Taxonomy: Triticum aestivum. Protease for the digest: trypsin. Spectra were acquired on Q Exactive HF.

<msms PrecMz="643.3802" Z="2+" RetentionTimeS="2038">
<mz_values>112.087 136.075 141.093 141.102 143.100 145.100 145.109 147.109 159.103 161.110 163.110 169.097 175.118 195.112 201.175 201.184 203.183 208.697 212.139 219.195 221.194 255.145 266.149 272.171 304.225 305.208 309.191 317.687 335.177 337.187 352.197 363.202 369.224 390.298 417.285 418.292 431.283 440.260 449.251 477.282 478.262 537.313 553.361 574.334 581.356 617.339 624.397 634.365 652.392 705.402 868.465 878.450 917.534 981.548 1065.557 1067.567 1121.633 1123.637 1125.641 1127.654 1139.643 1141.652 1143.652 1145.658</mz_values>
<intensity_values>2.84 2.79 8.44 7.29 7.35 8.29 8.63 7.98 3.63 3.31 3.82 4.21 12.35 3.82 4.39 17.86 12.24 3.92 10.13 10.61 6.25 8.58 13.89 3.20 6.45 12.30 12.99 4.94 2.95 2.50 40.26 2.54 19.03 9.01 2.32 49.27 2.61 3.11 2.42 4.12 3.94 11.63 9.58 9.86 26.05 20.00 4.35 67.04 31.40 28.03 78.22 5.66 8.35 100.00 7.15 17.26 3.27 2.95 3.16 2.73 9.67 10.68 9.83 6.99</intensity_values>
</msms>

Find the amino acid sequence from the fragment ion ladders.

Neutral precursor mass: 1284.746 Da, from m/z 643.3802 at charge 2+.

We read the y series from the C-terminus, starting from water plus a proton (19.018):
y1 175.118: +156.100 = R
y2 272.171: +97.053 = P
y3 369.224: +97.053 = P
y4 440.260: +71.036 = A
y5 537.313: +97.053 = P
y6 634.365: +97.052 = P
y7 705.402: +71.037 = A
y8 868.465: +163.063 = Y
MH+ exceeds the last y ion by 417.29, corresponding to L/I with the terminal +304.21

b series from the N-terminal end, starting value H+ (1.007):
b1 418.292: +417.285 = L/I with the terminal +304.21
b2 581.356: +163.064 = Y
b3 652.392: +71.036 = A
b? 917.534: +265.142 = a gap that this step does not resolve
From the final b ion to the whole peptide (MH+ minus water): 350.21 = a gap that this step does not resolve

We match the spectrum to [+304.2054]-LYAPPAPPR, calculated mass 1284.750 Da. The ladders do not distinguish L from I.

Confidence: 99%
Assigned peaks: y(8) (868.47); y(6) (634.37); b(1) (418.29); y(3)-NH3 (352.20); b(3) (652.39); y(7) (705.40); b(2) (581.36); y(6)-NH3 (617.34); y(3) (369.22); int(APP) (266.15); y(1) (175.12); y(5) (537.31); a(2) (553.36); a(1) (390.30); y(2)-NH3 (255.15); b(6) (917.53); int(AP-CO) (141.10); y(6) 2+ (317.69); a(3) (624.40); int(AP) (169.10); int(PP) (195.11); y(2) (272.17); y(4) (440.26); imm. R-NH3 (112.09); imm. Y (136.08); int(PPAP) (363.20); int(APPA) (337.19)